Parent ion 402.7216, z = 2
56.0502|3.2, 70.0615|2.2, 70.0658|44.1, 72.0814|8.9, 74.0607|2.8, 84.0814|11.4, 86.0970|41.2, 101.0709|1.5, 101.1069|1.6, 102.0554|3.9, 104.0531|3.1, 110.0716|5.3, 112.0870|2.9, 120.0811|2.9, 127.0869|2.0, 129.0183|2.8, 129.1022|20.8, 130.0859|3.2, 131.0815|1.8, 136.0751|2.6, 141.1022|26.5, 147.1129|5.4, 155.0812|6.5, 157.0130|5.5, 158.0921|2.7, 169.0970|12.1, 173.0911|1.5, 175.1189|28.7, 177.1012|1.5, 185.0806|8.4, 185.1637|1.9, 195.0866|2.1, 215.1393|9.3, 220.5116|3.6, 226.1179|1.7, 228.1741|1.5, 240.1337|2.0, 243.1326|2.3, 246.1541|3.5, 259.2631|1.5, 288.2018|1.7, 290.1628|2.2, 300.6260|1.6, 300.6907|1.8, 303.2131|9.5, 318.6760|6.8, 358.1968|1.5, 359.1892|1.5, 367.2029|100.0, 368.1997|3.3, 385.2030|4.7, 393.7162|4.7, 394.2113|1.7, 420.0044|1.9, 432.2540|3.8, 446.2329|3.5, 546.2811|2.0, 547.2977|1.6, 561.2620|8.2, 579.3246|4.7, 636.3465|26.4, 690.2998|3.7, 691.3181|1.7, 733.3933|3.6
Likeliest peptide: APGFEKR
Confidence: 0.99
Modified residues: none; Matched intensity: 63%; Bonds covered: 6 of 6; Measured neutral mass: 803.429 Da; Order not shown by the fragments: none
Annotation: imm. P = 70.0658 | imm. K-NH3 = 84.0814 | imm. K = 101.1069 | imm. E = 102.0554 | imm. R-NH3 = 112.0870 | imm. F = 120.0811 | int PG-CO = 127.0869 | a2 = 141.1022 | int PG = 155.0812 | y1-NH3 = 158.0921 | b2 = 169.0970 | y1 = 175.1189 | b3 = 226.1179 | y4²⁺ = 290.1628 | y2 = 303.2131 | y5²⁺ = 318.6760 | y6-H2O²⁺ = 358.1968 | y6²⁺ = 367.2029 | prec-H2O²⁺ = 393.7162 | prec-NH3²⁺ = 394.2113 | y3 = 432.2540 | y4 = 579.3246 | y5 = 636.3465 | y6 = 733.3933

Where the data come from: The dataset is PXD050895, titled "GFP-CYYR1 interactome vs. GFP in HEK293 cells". The sample derives from Homo sapiens. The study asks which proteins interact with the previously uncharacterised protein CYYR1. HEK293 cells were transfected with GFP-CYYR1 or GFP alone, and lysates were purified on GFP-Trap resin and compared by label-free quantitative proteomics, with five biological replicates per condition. Sample conditions: strain: HEK293; material: cell lysate; extract: GFP-Trap affinity pull-down. The digest was prepared with trypsin. Fragmentation was carried out by HCD, with Q Exactive HF-X as the instrument.